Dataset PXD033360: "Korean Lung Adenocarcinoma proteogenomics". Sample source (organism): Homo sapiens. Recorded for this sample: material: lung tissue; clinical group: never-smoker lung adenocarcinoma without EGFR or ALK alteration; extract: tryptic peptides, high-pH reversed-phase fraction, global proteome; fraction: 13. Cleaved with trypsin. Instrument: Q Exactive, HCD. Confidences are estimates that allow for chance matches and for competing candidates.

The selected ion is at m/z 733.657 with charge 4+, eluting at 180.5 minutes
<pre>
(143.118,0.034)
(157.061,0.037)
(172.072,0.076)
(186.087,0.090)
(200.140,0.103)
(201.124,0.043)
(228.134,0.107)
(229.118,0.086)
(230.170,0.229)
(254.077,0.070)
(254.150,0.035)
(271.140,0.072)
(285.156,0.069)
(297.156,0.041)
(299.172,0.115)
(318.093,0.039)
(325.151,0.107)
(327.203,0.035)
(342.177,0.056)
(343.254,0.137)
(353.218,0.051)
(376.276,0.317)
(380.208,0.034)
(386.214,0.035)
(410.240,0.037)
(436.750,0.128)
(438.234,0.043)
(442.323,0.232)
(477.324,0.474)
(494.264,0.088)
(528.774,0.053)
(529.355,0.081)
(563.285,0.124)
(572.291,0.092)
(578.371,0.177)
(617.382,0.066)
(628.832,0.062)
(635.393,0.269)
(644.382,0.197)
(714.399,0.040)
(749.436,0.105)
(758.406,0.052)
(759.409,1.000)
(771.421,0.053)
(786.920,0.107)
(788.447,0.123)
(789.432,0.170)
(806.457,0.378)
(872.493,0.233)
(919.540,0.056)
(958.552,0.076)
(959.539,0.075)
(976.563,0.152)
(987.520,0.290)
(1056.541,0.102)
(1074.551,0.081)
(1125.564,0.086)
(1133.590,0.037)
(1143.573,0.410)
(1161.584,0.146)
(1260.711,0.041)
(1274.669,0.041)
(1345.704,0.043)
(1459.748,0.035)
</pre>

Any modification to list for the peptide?
Yes, namely a TMT 6/10/11-plex tag on the N-terminus and a TMT 6/10/11-plex tag on K25.

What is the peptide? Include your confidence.
(+229.16)-LVSDDLDSSLANLVGNLGIGNGTTK(+229.16)
P(correct): 0.99

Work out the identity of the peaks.
759.41 is b5+; 477.32 is y2+; 1143.57 is b9-H2O+; 806.46 is y6+; 376.28 is y1+; 987.52 is b7+; 635.39 is y4+; 872.49 is b6+; 442.32 is b2+; 230.17 is cleaved tag; 644.38 is b4+; 578.37 is y3+; 789.43 is y6-NH3+; 976.56 is y8+; 1161.58 is b9+; 343.25 is b1+; 788.45 is y6-H2O+; 299.17 is int LAN; 228.13 is int NL; 749.44 is y5+; 200.14 is int NL-CO; 1056.54 is b8-H2O+; 186.09 is int AN; 229.12 is int DL; 529.36 is b3+; 1074.55 is b8+; 958.55 is y8-H2O+; 172.07 is int GN; 959.54 is y8-NH3+; 271.14 is int VGN; 285.16 is int GNL; 617.38 is y4-H2O+; 919.54 is y7+; 342.18 is int GNLG; 1345.70 is b11+; 201.12 is int SL; 1274.67 is b10+; 1260.71 is y11+; 318.09 is int SDD; 1133.59 is a9+; 1459.75 is b12+; 327.20 is int NLV

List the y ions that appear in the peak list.
y1, y2, y3, y4, y5, y6, y7, y8 and y11.

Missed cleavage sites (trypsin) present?
Count: 0.

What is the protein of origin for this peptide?
Phosphatidylinositol-binding clathrin assembly protein (PICALM, Q13492), residues 535 to 559.

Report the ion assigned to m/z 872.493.
The peak at m/z 872.493 belongs to b6+, i.e. the first 6 residues (LVSDDL), charge 1+.